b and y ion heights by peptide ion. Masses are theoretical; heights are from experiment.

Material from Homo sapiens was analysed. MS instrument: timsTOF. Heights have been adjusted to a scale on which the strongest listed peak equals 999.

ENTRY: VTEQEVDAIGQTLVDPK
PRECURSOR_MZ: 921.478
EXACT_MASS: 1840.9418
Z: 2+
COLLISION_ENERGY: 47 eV
Product m/z	Intensity	Annotation
330.166	321	b3
359.193	119	y3
458.225	733	b4
458.261	788	y4
571.345	798	y5
587.267	999	b5
672.393	101	y6
686.336	742	b6
800.451	559	y7
801.362	229	b7
857.473	788	y8
872.400	495	b8
970.557	339	y9
1041.594	202	y10
1042.505	770	b10
1156.621	422	y11
1271.611	669	b12

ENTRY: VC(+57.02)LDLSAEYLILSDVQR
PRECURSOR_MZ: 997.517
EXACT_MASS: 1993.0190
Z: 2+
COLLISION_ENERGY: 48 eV
Product m/z	Intensity	Annotation
373.190	683	b3
488.217	999	b4
601.301	544	b5
604.305	493	y5
717.389	835	y6
830.473	405	y7
1106.620	582	y9
1235.663	771	y10
1306.700	303	y11
1393.732	582	y12

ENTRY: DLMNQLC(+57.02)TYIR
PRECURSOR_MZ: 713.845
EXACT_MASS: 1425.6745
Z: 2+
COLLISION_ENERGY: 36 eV
Product m/z	Intensity	Annotation
288.203	993	y2
360.159	405	b3
451.266	374	y3
474.202	257	b4
552.314	987	y4
602.260	435	b5
712.345	999	y5
715.344	55	b6
825.429	405	y6
953.487	178	y7
1067.530	545	y8
1198.571	319	y9

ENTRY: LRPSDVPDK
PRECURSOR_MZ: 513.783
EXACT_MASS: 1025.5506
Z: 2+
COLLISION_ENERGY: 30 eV
Product m/z	Intensity	Annotation
262.140	405	y2
359.193	629	y3
454.277	330	b4
458.261	305	y4
569.304	999	b5
668.373	664	b6
757.373	215	y7
880.452	644	b8

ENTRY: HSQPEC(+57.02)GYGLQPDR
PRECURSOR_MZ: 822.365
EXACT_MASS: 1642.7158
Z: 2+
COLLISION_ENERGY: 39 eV
Product m/z	Intensity	Annotation
515.257	500	y4
579.252	999	b5
685.363	928	y6
848.426	942	y7
905.448	671	y8
1257.532	514	b11
1291.574	571	y11
1506.664	157	y13

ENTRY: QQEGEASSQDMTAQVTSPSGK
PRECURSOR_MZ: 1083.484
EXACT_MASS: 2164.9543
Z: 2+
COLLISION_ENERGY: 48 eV
Product m/z	Intensity	Annotation
291.166	975	y3
386.167	916	b3
388.219	892	y4
443.188	987	b4
475.251	975	y5
572.231	630	b5
576.299	654	y6
643.268	523	b6
675.367	999	y7
803.426	476	y8
817.332	833	b8
874.463	809	y9
975.511	345	y10
1106.551	309	y11
1221.578	107	y12
1436.669	785	y14
1491.602	214	b14

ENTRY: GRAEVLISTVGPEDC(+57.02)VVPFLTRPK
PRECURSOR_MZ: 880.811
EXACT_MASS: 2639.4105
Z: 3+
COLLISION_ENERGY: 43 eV
Product m/z	Intensity	Annotation
370.227	460	b7++
429.763	877	y7++
479.298	597	y8++
513.278	144	b5
542.311	180	b11++
608.847	733	y10++
614.398	467	y5
626.362	467	b6
666.361	560	y11++
712.873	999	b14++
739.446	295	b7
779.408	539	y13++
807.919	618	y14++
842.422	453	b16++
858.520	338	y7
927.526	554	b9
957.588	834	y8
1026.594	791	b10
1056.656	144	y9
1083.616	129	b11
1309.711	180	b13

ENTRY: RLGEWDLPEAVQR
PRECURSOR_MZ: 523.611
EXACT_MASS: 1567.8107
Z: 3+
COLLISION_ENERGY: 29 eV
Product m/z	Intensity	Annotation
327.214	544	b3
350.193	822	y6++
379.185	571	b6++
402.246	530	y3
456.257	557	b4
473.283	544	y4
602.326	340	y5
642.336	313	b5
699.378	503	y6
757.363	734	b6
870.447	999	b7
1096.542	190	b9

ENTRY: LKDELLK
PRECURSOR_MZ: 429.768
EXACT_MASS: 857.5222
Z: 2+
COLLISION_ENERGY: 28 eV
Product m/z	Intensity	Annotation
242.186	137	b2
260.197	197	y2
357.213	184	b3
373.281	338	y3
486.256	144	b4
502.324	150	y4
599.340	311	b5
617.350	999	y5
712.424	230	b6
745.445	788	y6

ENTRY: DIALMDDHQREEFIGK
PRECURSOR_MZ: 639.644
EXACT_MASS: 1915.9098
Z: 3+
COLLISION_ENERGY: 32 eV
Product m/z	Intensity	Annotation
300.155	554	b3
464.287	782	y4
752.846	999	y12++
809.388	999	y13++
844.907	759	y14++

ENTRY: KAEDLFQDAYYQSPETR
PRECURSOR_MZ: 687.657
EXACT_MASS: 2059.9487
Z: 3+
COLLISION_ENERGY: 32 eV
Product m/z	Intensity	Annotation
359.180	361	y6++
416.714	278	b7++
440.712	999	y7++
474.227	361	b8++
502.262	500	y4
509.746	710	b9++
522.243	350	y8++
557.293	405	b5
589.294	205	y5
591.277	333	b10++
704.361	366	b6
717.353	572	y6
780.354	433	b13++
832.420	244	b7
880.416	782	y7
947.447	128	b8
1018.484	705	b9
1043.479	289	y8
1114.516	411	y9
1181.547	50	b10
1344.611	50	b11

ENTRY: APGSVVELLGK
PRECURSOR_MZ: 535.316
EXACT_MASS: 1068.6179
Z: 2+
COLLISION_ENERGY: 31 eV
Product m/z	Intensity	Annotation
317.218	389	y3
430.302	811	y4
559.345	784	y5
640.330	342	b7
658.413	617	y6
757.482	999	y7
844.514	630	y8
901.535	684	y9
998.588	402	y10

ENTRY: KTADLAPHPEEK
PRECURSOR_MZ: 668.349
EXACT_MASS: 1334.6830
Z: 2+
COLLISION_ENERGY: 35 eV
Product m/z	Intensity	Annotation
301.187	999	b3
416.214	530	b4
502.251	855	y4
600.335	916	b6
639.310	363	y5
736.362	689	y6
807.400	764	y7
834.447	197	b8
920.484	568	y8
1035.510	394	y9
1060.542	545	b10
1106.548	340	y10
1189.585	583	b11
1207.595	91	y11